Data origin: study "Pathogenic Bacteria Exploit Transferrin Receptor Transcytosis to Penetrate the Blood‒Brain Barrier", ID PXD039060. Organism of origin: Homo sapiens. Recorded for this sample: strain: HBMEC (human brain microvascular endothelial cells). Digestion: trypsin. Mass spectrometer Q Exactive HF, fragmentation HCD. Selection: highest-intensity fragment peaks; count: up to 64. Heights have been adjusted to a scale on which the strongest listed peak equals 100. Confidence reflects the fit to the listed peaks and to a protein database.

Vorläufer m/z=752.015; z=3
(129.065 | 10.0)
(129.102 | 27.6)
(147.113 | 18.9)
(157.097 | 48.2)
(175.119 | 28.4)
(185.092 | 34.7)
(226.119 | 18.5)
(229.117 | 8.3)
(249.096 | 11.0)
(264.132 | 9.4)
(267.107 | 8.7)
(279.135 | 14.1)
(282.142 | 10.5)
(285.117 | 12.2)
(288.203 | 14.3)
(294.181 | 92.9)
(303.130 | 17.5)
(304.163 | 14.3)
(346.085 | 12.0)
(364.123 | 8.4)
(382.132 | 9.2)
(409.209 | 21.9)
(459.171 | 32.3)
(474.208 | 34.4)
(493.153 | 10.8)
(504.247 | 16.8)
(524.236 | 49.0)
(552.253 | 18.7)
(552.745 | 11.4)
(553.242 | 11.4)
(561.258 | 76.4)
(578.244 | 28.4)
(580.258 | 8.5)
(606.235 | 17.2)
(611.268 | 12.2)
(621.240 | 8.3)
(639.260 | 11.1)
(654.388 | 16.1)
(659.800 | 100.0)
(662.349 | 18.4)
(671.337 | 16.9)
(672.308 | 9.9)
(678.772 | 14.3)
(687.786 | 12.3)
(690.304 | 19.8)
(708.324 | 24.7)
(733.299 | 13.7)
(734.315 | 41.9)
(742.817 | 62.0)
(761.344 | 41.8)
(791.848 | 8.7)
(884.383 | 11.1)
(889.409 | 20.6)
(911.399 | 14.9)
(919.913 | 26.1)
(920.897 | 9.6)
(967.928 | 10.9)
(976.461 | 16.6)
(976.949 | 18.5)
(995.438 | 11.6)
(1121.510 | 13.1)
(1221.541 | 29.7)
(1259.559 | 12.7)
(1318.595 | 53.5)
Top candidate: SSQLAANHWNQQQAEQEER (almost certain)
Explained intensity: 24%
Source protein: Regulator of nonsense transcripts 2 (UPF2, Q9HAU5)
Position in protein: 1191-1209
Taxon: Homo sapiens
Specificity: one end was not made by the enzyme
Order taken from the database: S1-Q3, A6-N7, H8-W9, N10-Q12
Interpreted peaks:
- y1, 175.119
- b3-H2O, 285.117
- b3, 303.130
- y2, 304.163
- y4, 561.258
- y5-H2O, 672.308
- y5, 690.304
- y6, 761.344
- y12^2, 791.848
- y14^2, 884.383
- y7, 889.409
- b16^2, 911.399
- y15^2, 919.913
- y16-NH3^2, 967.928
- y16^2, 976.461
- y10, 1259.559